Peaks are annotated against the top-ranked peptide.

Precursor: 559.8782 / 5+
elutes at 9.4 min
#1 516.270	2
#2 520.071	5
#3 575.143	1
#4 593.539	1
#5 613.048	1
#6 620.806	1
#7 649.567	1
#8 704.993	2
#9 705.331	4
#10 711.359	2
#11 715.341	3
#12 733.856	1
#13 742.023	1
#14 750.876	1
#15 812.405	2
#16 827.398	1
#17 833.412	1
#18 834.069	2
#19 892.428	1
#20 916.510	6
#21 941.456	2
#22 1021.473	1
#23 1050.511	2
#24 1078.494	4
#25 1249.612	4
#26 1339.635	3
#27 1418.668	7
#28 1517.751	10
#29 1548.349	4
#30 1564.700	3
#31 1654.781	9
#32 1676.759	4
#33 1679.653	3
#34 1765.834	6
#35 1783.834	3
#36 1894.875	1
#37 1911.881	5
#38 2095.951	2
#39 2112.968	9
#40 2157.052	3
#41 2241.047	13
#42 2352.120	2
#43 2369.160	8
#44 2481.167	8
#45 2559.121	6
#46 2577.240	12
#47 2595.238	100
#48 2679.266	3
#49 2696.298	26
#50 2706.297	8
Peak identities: 916.510 (y(7)), 516.270 (y(8)(2+) +D), 1418.668 (y(11) +EEE), 1517.751 (y(12) +V), 1654.781 (y(13) +H), 1783.834 (y(14) +E), 892.428 (y(14)(2+)), 1021.473 (y(16)(2+) +EE), 2112.968 (y(17) +A), 704.993 (y(17)(3+)), 2241.047 (y(18) +K), 2369.160 (y(19) +K), 1249.612 (y(20)(2+) +E), 833.412 (y(20)(3+)), 2595.238 (y(21) +P), 2696.298 (y(22) +T), 750.876 (y(12)-NH3(2+)), 1765.834 (y(14)-H2O), 1894.875 (y(15)-H2O), 2095.951 (y(17)-NH3), 2352.120 (y(19)-NH3), 2481.167 (y(20)-NH3), 2577.240 (y(21)-H2O), 2679.266 (y(22)-NH3), 1339.635 (y(22)-H2O(2+)), 705.331 (y(17)(3+) M+1)
Peptide matches:
1. VTPEKKAEEEHVEEEDRRKKAEE: 99%
Modifications: none
Monoisotopic mass: 2794.3733 Da
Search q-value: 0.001
Neutral mass: 2794.355 Da

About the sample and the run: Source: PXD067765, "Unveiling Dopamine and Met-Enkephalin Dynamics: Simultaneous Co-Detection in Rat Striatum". The sample under study is from Rattus norvegicus. Sample details: material: striatal slice releasate; extract: C18 microbead capture. Measurement was carried out with no protease digestion. The data come from timsTOF Pro 2.